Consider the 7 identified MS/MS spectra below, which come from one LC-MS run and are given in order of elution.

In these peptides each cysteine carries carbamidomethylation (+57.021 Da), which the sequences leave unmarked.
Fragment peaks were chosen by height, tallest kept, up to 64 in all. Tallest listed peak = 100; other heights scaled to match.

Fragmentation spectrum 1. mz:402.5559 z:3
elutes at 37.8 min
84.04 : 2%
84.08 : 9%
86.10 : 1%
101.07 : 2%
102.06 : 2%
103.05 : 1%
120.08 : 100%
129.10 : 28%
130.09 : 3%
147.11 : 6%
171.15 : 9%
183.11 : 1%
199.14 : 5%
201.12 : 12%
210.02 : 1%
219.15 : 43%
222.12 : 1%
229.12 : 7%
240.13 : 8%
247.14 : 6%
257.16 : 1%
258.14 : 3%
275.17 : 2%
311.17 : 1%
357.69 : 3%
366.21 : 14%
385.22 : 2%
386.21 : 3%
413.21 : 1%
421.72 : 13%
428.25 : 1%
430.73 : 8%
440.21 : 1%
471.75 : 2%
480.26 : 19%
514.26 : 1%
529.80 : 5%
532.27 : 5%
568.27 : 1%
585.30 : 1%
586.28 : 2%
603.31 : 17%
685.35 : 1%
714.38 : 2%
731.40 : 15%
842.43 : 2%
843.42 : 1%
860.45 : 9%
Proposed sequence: FVVEKAEQQK [almost certain, 99%]
Calculated monoisotopic mass: 1204.6452 Da
Bonds covered: 8 of 9
Peak annotations:
84.04 : 2% (imm. E-H2O)
84.08 : 9% (imm. K-NH3)
86.10 : 1% (?)
101.07 : 2% (imm. Q)
102.06 : 2% (imm. E)
103.05 : 1% (?)
120.08 : 100% (imm. F)
129.10 : 28% (y1-H2O+)
130.09 : 3% (y1-NH3+)
147.11 : 6% (y1+)
171.15 : 9% (internal-VV-CO)
183.11 : 1% (?)
199.14 : 5% (internal-VV)
201.12 : 12% (internal-VE-CO)
210.02 : 1% (?)
219.15 : 43% (a2+)
222.12 : 1% (?)
229.12 : 7% (internal-VE)
240.13 : 8% (?)
247.14 : 6% (b2+)
257.16 : 1% (y2-H2O+)
258.14 : 3% (y2-NH3+)
275.17 : 2% (y2+)
311.17 : 1% (?)
357.69 : 3% (y6-NH3++)
366.21 : 14% (y6++)
385.22 : 2% (y3-H2O+)
386.21 : 3% (y3-NH3+)
413.21 : 1% (?)
421.72 : 13% (y7-H2O++)
428.25 : 1% (internal-VEKA)
430.73 : 8% (y7++)
440.21 : 1% (?)
471.75 : 2% (y8-NH3++)
480.26 : 19% (y8++)
514.26 : 1% (y4-H2O+)
529.80 : 5% (y9++)
532.27 : 5% (y4+)
568.27 : 1% (?)
585.30 : 1% (y5-H2O+)
586.28 : 2% (y5-NH3+)
603.31 : 17% (y5+)
685.35 : 1% (?)
714.38 : 2% (y6-NH3+)
731.40 : 15% (y6+)
842.43 : 2% (y7-H2O+)
843.42 : 1% (y7-NH3+)
860.45 : 9% (y7+)

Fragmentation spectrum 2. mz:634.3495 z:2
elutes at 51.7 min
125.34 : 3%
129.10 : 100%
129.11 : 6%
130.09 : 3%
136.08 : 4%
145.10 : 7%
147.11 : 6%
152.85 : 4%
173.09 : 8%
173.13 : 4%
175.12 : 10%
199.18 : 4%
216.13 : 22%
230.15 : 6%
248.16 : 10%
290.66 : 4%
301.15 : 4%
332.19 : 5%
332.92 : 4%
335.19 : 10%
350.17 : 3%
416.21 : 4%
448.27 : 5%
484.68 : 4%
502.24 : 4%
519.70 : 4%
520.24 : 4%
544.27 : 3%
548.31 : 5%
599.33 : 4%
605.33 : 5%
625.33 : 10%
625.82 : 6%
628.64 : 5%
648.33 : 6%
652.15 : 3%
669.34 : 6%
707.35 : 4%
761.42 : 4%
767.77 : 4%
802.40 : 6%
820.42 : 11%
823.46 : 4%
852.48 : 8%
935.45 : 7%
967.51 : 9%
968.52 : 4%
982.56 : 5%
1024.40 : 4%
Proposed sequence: ATKDGTFVISKT [almost certain, 99%]
Calculated monoisotopic mass: 1266.6820 Da
Bonds covered: 6 of 11
Peak annotations:
125.34 : 3% (?)
129.10 : 100% (?)
129.11 : 6% (?)
130.09 : 3% (?)
136.08 : 4% (?)
145.10 : 7% (a2+)
147.11 : 6% (?)
152.85 : 4% (?)
173.09 : 8% (b2+)
173.13 : 4% (?)
175.12 : 10% (?)
199.18 : 4% (?)
216.13 : 22% (?)
230.15 : 6% (y2-H2O+)
248.16 : 10% (y2+)
290.66 : 4% (?)
301.15 : 4% (internal-KDG)
332.19 : 5% (?)
332.92 : 4% (?)
335.19 : 10% (y3+)
350.17 : 3% (?)
416.21 : 4% (b4+)
448.27 : 5% (y4+)
484.68 : 4% (?)
502.24 : 4% (?)
519.70 : 4% (?)
520.24 : 4% (?)
544.27 : 3% (?)
548.31 : 5% (y10++)
599.33 : 4% (?)
605.33 : 5% (?)
625.33 : 10% (precursor-H2O++)
625.82 : 6% (precursor-NH3++)
628.64 : 5% (?)
648.33 : 6% (?)
652.15 : 3% (?)
669.34 : 6% (?)
707.35 : 4% (?)
761.42 : 4% (?)
767.77 : 4% (?)
802.40 : 6% (b8-H2O+)
820.42 : 11% (b8+)
823.46 : 4% (?)
852.48 : 8% (y8+)
935.45 : 7% (?)
967.51 : 9% (y9+)
968.52 : 4% (?)
982.56 : 5% (?)
1024.40 : 4% (?)

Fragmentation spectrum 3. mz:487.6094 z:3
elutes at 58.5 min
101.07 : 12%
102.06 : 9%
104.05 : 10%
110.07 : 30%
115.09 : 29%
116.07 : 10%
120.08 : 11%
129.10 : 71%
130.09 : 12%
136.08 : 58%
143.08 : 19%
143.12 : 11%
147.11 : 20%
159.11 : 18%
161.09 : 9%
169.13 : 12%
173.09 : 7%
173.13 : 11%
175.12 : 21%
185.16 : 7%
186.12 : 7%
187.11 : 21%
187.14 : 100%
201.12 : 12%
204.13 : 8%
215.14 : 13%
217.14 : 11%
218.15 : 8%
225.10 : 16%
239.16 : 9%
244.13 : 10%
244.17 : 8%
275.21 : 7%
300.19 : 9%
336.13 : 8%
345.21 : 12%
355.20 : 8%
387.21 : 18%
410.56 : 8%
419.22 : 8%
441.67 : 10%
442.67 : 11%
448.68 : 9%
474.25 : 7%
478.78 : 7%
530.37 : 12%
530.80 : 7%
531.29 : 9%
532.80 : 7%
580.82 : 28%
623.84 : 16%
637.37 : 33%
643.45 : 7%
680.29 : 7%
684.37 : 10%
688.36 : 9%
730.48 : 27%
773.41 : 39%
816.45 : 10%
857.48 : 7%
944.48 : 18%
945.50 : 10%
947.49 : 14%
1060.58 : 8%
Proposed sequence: TISVIMKNQTPTK [almost certain, 99%]
Calculated monoisotopic mass: 1459.8069 Da
Bonds covered: 7 of 12
Peak annotations:
101.07 : 12% (imm. Q)
102.06 : 9% (?)
104.05 : 10% (imm. M)
110.07 : 30% (?)
115.09 : 29% (?)
116.07 : 10% (y2-NH3++)
120.08 : 11% (?)
129.10 : 71% (y1-H2O+)
130.09 : 12% (y1-NH3+)
136.08 : 58% (?)
143.08 : 19% (?)
143.12 : 11% (?)
147.11 : 20% (y1+)
159.11 : 18% (?)
161.09 : 9% (?)
169.13 : 12% (?)
173.09 : 7% (?)
173.13 : 11% (?)
175.12 : 21% (?)
185.16 : 7% (?)
186.12 : 7% (?)
187.11 : 21% (?)
187.14 : 100% (a2+)
201.12 : 12% (?)
204.13 : 8% (?)
215.14 : 13% (b2+)
217.14 : 11% (?)
218.15 : 8% (?)
225.10 : 16% (?)
239.16 : 9% (?)
244.13 : 10% (?)
244.17 : 8% (?)
275.21 : 7% (?)
300.19 : 9% (internal-ISV)
336.13 : 8% (?)
345.21 : 12% (y3+)
355.20 : 8% (?)
387.21 : 18% (?)
410.56 : 8% (?)
419.22 : 8% (?)
441.67 : 10% (?)
442.67 : 11% (?)
448.68 : 9% (?)
474.25 : 7% (y8++)
478.78 : 7% (?)
530.37 : 12% (?)
530.80 : 7% (y9++)
531.29 : 9% (y9++ 13C)
532.80 : 7% (?)
580.82 : 28% (?)
623.84 : 16% (y11++)
637.37 : 33% (?)
643.45 : 7% (?)
680.29 : 7% (?)
684.37 : 10% (?)
688.36 : 9% (y6+)
730.48 : 27% (?)
773.41 : 39% (?)
816.45 : 10% (y7+)
857.48 : 7% (?)
944.48 : 18% (?)
945.50 : 10% (?)
947.49 : 14% (y8+)
1060.58 : 8% (y9+)

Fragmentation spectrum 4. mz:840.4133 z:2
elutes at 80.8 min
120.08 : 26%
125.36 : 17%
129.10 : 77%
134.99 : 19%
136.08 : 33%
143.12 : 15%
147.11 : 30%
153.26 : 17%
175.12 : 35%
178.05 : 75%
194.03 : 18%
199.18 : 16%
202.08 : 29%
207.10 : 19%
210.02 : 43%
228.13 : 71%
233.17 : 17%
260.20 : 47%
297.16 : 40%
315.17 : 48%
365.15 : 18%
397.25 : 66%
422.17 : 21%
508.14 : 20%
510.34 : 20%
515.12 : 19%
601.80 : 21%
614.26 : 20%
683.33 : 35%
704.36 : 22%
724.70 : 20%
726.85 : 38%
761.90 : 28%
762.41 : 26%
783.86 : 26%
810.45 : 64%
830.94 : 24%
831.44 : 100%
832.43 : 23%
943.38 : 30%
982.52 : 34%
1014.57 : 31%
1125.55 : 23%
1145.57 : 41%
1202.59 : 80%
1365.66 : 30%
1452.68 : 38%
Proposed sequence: INSYGYGDHYIHIK [almost certain, 99%]
Calculated monoisotopic mass: 1678.8104 Da
Bonds covered: 11 of 13
Peak annotations:
120.08 : 26% (?)
125.36 : 17% (?)
129.10 : 77% (y1-H2O+)
134.99 : 19% (?)
136.08 : 33% (imm. Y)
143.12 : 15% (?)
147.11 : 30% (y1+)
153.26 : 17% (?)
175.12 : 35% (?)
178.05 : 75% (?)
194.03 : 18% (?)
199.18 : 16% (?)
202.08 : 29% (internal-NS)
207.10 : 19% (?)
210.02 : 43% (?)
228.13 : 71% (b2+)
233.17 : 17% (?)
260.20 : 47% (y2+)
297.16 : 40% (b3-H2O+)
315.17 : 48% (b3+)
365.15 : 18% (internal-NSY)
397.25 : 66% (y3+)
422.17 : 21% (internal-NSYG)
508.14 : 20% (?)
510.34 : 20% (y4+)
515.12 : 19% (?)
601.80 : 21% (y10++)
614.26 : 20% (?)
683.33 : 35% (y11++)
704.36 : 22% (?)
724.70 : 20% (?)
726.85 : 38% (y12++)
761.90 : 28% (?)
762.41 : 26% (?)
783.86 : 26% (y13++)
810.45 : 64% (y6+)
830.94 : 24% (?)
831.44 : 100% (?)
832.43 : 23% (?)
943.38 : 30% (?)
982.52 : 34% (y8+)
1014.57 : 31% (?)
1125.55 : 23% (?)
1145.57 : 41% (y9+)
1202.59 : 80% (y10+)
1365.66 : 30% (y11+)
1452.68 : 38% (y12+)

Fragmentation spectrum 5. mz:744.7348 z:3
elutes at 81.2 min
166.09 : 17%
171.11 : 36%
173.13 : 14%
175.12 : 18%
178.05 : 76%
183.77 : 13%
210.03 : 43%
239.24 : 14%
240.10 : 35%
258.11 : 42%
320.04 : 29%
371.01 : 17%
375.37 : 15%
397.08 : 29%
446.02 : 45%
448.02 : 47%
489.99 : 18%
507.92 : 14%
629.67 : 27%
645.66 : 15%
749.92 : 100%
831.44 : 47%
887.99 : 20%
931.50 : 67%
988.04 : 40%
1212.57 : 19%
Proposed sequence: EQISLYPEVKGEIARKDEK [highly likely, 90%]
Calculated monoisotopic mass: 2231.1798 Da
Bonds covered: 5 of 18
Peak annotations:
166.09 : 17% (?)
171.11 : 36% (?)
173.13 : 14% (?)
175.12 : 18% (?)
178.05 : 76% (?)
183.77 : 13% (?)
210.03 : 43% (?)
239.24 : 14% (?)
240.10 : 35% (b2-H2O+)
258.11 : 42% (b2+)
320.04 : 29% (?)
371.01 : 17% (?)
375.37 : 15% (?)
397.08 : 29% (?)
446.02 : 45% (?)
448.02 : 47% (?)
489.99 : 18% (?)
507.92 : 14% (?)
629.67 : 27% (?)
645.66 : 15% (?)
749.92 : 100% (y13++)
831.44 : 47% (b7+)
887.99 : 20% (y15++)
931.50 : 67% (y16++)
988.04 : 40% (y17++)
1212.57 : 19% (?)

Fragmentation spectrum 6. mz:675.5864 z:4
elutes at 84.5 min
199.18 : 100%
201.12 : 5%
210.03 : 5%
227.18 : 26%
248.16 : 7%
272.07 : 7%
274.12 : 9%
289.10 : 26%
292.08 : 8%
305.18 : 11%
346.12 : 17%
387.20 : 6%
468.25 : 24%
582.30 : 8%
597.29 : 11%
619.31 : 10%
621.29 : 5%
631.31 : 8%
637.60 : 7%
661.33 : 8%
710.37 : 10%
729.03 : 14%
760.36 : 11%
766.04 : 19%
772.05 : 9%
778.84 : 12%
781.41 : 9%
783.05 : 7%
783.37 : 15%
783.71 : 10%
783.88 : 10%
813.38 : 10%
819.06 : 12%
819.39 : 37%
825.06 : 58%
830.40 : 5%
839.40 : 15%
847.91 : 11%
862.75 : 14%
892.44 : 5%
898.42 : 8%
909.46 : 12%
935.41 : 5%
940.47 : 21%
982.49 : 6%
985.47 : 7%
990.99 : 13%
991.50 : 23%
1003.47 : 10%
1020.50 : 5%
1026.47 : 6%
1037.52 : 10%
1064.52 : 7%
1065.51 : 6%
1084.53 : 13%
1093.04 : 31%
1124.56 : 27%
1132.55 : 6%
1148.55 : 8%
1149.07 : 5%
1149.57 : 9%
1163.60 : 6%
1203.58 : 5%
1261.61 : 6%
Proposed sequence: IICQGFTGKQGTFHSQQALEYGTK [almost certain, 99%]
Calculated monoisotopic mass: 2698.3173 Da
Bonds covered: 19 of 23
Peak annotations:
199.18 : 100% (a2+)
201.12 : 5% (?)
210.03 : 5% (?)
227.18 : 26% (b2+)
248.16 : 7% (y2+)
272.07 : 7% (?)
274.12 : 9% (internal-IC)
289.10 : 26% (internal-CQ)
292.08 : 8% (?)
305.18 : 11% (y3+)
346.12 : 17% (internal-CQG)
387.20 : 6% (b3+)
468.25 : 24% (y4+)
582.30 : 8% (?)
597.29 : 11% (y5+)
619.31 : 10% (?)
621.29 : 5% (?)
631.31 : 8% (y11++)
637.60 : 7% (?)
661.33 : 8% (?)
710.37 : 10% (y6+)
729.03 : 14% (y20+++)
760.36 : 11% (?)
766.04 : 19% (?)
772.05 : 9% (?)
778.84 : 12% (?)
781.41 : 9% (y7+)
783.05 : 7% (?)
783.37 : 15% (?)
783.71 : 10% (?)
783.88 : 10% (y14++)
813.38 : 10% (?)
819.06 : 12% (?)
819.39 : 37% (?)
825.06 : 58% (y22+++)
830.40 : 5% (?)
839.40 : 15% (y15-NH3++)
847.91 : 11% (y15++)
862.75 : 14% (y23+++)
892.44 : 5% (y8-NH3+)
898.42 : 8% (?)
909.46 : 12% (y8+)
935.41 : 5% (?)
940.47 : 21% (y17++)
982.49 : 6% (y18-NH3++)
985.47 : 7% (?)
990.99 : 13% (y18++)
991.50 : 23% (y18++ 13C)
1003.47 : 10% (?)
1020.50 : 5% (y9-NH3+)
1026.47 : 6% (?)
1037.52 : 10% (y9+)
1064.52 : 7% (y19++)
1065.51 : 6% (?)
1084.53 : 13% (y20-NH3++)
1093.04 : 31% (y20++)
1124.56 : 27% (y10+)
1132.55 : 6% (?)
1148.55 : 8% (y21-NH3++)
1149.07 : 5% (?)
1149.57 : 9% (?)
1163.60 : 6% (?)
1203.58 : 5% (?)
1261.61 : 6% (y11+)

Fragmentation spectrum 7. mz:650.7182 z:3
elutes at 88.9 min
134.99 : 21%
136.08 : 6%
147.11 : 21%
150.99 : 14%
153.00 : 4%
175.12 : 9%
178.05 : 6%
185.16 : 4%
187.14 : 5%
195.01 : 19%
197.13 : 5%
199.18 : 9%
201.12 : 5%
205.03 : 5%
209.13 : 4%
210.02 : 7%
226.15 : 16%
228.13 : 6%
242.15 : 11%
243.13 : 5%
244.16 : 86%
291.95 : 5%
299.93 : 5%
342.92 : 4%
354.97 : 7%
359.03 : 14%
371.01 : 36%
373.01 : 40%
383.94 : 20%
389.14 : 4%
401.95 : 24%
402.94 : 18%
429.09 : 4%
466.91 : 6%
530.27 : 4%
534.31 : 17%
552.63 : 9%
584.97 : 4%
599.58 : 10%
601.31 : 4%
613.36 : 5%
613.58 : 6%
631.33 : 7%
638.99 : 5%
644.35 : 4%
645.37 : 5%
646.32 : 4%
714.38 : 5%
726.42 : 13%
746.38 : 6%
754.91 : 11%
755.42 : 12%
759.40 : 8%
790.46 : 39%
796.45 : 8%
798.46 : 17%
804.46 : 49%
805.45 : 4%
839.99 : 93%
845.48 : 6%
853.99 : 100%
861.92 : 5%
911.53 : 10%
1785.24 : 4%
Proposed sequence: AGLLPNHRPRLPEGVVPK [almost certain, 99%]
Calculated monoisotopic mass: 1949.1323 Da
Bonds covered: 9 of 17
Peak annotations:
134.99 : 21% (?)
136.08 : 6% (?)
147.11 : 21% (y1+)
150.99 : 14% (?)
153.00 : 4% (?)
175.12 : 9% (?)
178.05 : 6% (?)
185.16 : 4% (?)
187.14 : 5% (?)
195.01 : 19% (?)
197.13 : 5% (?)
199.18 : 9% (?)
201.12 : 5% (?)
205.03 : 5% (?)
209.13 : 4% (?)
210.02 : 7% (?)
226.15 : 16% (y2-H2O+)
228.13 : 6% (?)
242.15 : 11% (b3+)
243.13 : 5% (?)
244.16 : 86% (y2+)
291.95 : 5% (?)
299.93 : 5% (?)
342.92 : 4% (?)
354.97 : 7% (?)
359.03 : 14% (?)
371.01 : 36% (?)
373.01 : 40% (?)
383.94 : 20% (?)
389.14 : 4% (?)
401.95 : 24% (?)
402.94 : 18% (?)
429.09 : 4% (?)
466.91 : 6% (?)
530.27 : 4% (?)
534.31 : 17% (?)
552.63 : 9% (?)
584.97 : 4% (?)
599.58 : 10% (?)
601.31 : 4% (?)
613.36 : 5% (b11++)
613.58 : 6% (?)
631.33 : 7% (?)
638.99 : 5% (?)
644.35 : 4% (?)
645.37 : 5% (?)
646.32 : 4% (?)
714.38 : 5% (?)
726.42 : 13% (b13++)
746.38 : 6% (?)
754.91 : 11% (b14++)
755.42 : 12% (?)
759.40 : 8% (?)
790.46 : 39% (?)
796.45 : 8% (?)
798.46 : 17% (y14++)
804.46 : 49% (b15++)
805.45 : 4% (?)
839.99 : 93% (?)
845.48 : 6% (b16-NH3++)
853.99 : 100% (b16++)
861.92 : 5% (?)
911.53 : 10% (y16++)
1785.24 : 4% (?)

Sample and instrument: Organisms in this study: Homo sapiens and Mus musculus. The proteins were cleaved with trypsin. MS instrument: Q Exactive.